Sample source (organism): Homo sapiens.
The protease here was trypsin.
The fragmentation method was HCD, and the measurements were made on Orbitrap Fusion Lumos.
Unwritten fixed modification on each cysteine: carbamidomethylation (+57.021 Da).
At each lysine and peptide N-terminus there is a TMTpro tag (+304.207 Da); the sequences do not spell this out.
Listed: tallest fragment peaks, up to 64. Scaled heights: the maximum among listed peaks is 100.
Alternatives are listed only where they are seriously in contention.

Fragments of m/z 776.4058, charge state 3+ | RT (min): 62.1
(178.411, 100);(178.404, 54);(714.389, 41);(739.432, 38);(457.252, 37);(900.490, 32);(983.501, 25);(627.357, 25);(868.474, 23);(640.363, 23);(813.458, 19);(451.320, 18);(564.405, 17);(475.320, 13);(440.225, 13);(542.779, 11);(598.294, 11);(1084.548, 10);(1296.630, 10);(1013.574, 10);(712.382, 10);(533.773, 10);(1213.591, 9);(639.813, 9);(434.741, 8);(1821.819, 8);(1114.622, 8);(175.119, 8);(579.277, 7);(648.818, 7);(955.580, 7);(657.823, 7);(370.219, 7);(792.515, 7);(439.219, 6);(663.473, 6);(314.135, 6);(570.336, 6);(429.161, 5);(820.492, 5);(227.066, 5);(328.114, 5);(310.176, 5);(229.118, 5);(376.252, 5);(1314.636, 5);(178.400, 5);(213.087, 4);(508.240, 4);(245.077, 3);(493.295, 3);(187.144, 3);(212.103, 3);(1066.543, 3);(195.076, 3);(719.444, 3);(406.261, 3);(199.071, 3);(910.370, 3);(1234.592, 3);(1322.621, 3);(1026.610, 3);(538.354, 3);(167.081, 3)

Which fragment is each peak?
y1 at 175.119; y4 at 457.252; y5 at 570.336; y6 at 627.357; y7 at 714.389; y8 at 813.458; y9 at 900.490; y10 at 1013.574; y11 at 1114.622; b1 at 406.261; b2 at 493.295; b3 at 640.363; b4 at 739.432; b5 at 868.474; b6 at 983.501; b7 at 1084.548; b8 at 1213.591; b9 at 1314.636; y4-NH3 at 440.225; b7-H2O at 1066.543; b9-H2O at 1296.630; internal-PN at 212.103; internal-ED-H2O at 227.066; internal-VE at 229.118; internal-ED at 245.077

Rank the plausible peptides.
  TSFVEDTETLSVSGIPNAR (confidence 99%)